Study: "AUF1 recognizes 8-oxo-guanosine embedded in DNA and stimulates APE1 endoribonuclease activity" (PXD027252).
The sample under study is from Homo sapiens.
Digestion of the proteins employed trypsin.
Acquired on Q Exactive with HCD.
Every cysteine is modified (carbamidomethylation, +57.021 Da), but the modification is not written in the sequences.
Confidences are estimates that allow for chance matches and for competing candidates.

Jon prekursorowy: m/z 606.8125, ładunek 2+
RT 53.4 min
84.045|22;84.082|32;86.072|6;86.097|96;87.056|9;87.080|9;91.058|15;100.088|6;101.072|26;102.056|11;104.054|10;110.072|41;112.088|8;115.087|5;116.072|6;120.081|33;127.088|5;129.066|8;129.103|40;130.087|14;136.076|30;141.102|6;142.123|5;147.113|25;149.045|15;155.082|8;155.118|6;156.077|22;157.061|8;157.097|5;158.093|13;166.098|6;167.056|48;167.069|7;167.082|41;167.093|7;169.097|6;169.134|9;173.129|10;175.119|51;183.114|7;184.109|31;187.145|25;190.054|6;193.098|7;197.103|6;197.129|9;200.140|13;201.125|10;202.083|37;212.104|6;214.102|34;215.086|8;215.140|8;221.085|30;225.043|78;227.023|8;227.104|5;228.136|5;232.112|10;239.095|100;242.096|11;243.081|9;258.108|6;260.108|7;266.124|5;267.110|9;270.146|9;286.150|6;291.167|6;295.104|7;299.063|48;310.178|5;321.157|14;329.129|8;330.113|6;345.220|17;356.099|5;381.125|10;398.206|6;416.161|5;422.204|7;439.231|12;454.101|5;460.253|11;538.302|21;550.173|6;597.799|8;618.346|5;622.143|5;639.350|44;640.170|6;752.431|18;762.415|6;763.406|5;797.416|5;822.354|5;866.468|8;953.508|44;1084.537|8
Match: QMSNITVTYR
Assignment confidence: 0.99
Modifications: none | Chemical formula: C51H85N15O17S | Explained intensity: 31% | Backbone bonds with an ion: 8 of 9 | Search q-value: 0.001 | Protein match: Small nuclear ribonucleoprotein Sm D3 (SNRPD3, P62318) | Residues: 42-51 | Protein's organism: Homo sapiens | Precursor neutral mass: 1211.610 Da | Order not shown by the fragments: T8-Y9
Annotation: {"86.097": "imm L/I", "175.119": "y1", "639.350": "y5", "953.508": "y8", "136.076": "imm Y", "101.072": "a1", "84.045": "imm Q-17", "538.302": "y4", "752.431": "y6", "321.157": "y2-17", "158.093": "y1-17", "439.231": "y3", "242.096": "b2-18", "104.054": "imm M", "232.112": "a2", "87.056": "imm N", "243.081": "b2-17", "866.468": "y7", "112.088": "imm R-17", "597.799": "prec-18(2+)", "329.129": "b3-18", "1084.537": "y9", "422.204": "y3-17", "260.108": "b2", "330.113": "b3-17"}